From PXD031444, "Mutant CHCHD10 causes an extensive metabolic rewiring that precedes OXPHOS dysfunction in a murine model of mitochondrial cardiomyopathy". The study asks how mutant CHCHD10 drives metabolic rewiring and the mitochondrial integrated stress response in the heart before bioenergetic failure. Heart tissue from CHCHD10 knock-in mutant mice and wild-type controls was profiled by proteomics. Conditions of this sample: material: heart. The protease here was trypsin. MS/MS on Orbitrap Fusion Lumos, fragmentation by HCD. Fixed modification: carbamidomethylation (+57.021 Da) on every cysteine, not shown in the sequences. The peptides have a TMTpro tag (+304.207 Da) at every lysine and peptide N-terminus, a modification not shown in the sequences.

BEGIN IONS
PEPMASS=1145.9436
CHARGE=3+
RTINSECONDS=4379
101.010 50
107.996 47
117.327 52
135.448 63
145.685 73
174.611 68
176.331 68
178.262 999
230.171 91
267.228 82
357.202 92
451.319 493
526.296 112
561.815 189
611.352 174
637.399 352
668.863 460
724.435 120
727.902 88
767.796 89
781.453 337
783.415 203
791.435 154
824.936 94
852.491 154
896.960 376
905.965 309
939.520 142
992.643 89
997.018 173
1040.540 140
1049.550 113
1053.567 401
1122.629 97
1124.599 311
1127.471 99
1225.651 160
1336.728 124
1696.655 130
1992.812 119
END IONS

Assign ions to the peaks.
451.32	y(1) +K
637.40	y(2) +W
724.44	y(3) +S
781.45	y(4) +G
852.49	y(5) +A
939.52	y(6) +S
1053.57	y(8) +GG
1124.60	y(9) +A
1225.65	y(10) +T
791.44	b(4)
526.30	b(6)++ +LF
1122.63	b(7) +A
561.82	b(7)++
611.35	b(8)++ +V
1336.73	b(9) +D
668.86	b(9)++
783.42	b(11)++ +TQ
905.97	b(14)++ +TGS
1049.55	b(17)++ +VTS
824.94	b(12)-H2O++
896.96	b(14)-H2O++
997.02	b(16)-H2O++
1040.54	b(17)-H2O++

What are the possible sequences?
SRQDLFAVDTQTGSVTSLTAGGSAGSWK
Estimated confidence: 0.99

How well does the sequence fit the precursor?
That is an error of +4.7 ppm, since the calculated m/z is 1145.9382.

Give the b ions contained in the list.
b4, b6, b7, b8, b9, b11, b14 and b17.